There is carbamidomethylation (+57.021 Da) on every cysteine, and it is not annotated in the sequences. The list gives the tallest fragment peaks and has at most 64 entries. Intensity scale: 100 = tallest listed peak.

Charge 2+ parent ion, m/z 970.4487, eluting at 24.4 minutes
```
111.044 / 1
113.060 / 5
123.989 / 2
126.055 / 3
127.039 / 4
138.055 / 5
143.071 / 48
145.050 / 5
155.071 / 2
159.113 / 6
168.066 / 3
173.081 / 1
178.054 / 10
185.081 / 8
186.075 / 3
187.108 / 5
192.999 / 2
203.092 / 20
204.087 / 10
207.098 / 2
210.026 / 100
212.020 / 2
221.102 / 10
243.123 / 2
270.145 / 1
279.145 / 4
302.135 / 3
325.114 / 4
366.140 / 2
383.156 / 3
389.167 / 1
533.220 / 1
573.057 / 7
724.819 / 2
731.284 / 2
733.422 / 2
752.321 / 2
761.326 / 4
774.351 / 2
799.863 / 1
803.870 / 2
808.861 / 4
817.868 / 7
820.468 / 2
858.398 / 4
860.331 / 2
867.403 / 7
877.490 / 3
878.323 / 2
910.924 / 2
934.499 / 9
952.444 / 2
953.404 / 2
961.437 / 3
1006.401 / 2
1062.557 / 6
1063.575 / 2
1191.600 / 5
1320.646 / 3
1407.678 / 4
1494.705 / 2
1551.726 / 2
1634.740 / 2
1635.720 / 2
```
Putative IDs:
- SVDSGSSEEQGGSSRALVST [firm]
Molecular formula: C75H126N24O36 | Monoisotopic mass: 1938.8767 Da | Precursor error: +3.2 ppm | Bonds covered: 14 of 19 | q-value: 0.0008 | Source protein: Polymeric immunoglobulin receptor (PIGR, P01833) | Protein's organism: Homo sapiens | Order not fixed by the main ion series: S1-V2, G11-S13, S14-A16
Fragment ions: y2 (207.10); y7 (733.42); y10 (934.50); y11 (1062.56); y12 (1191.60); y13 (1320.65); y14 (1407.68); y15 (1494.71); y16 (1551.73); b2 (187.11); b3 (302.14); b4 (389.17); b6 (533.22); b10 (1006.40); b16(2+) (761.33); b17 (1634.74); b17(2+) (817.87); b18(2+) (867.40); b19(2+) (910.92); b8-18 (731.28); b9-18 (860.33); b16-18(2+) (752.32); b17-18(2+) (808.86); b18-18(2+) (858.40); a2 (159.11); precursor-18(2+) (961.44)

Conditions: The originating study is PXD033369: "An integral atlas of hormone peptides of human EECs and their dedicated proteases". The sample was prepared from Homo sapiens. Sample conditions: genotype: wild type. No protease was added before measurement. Data were collected on Orbitrap Exploris 480.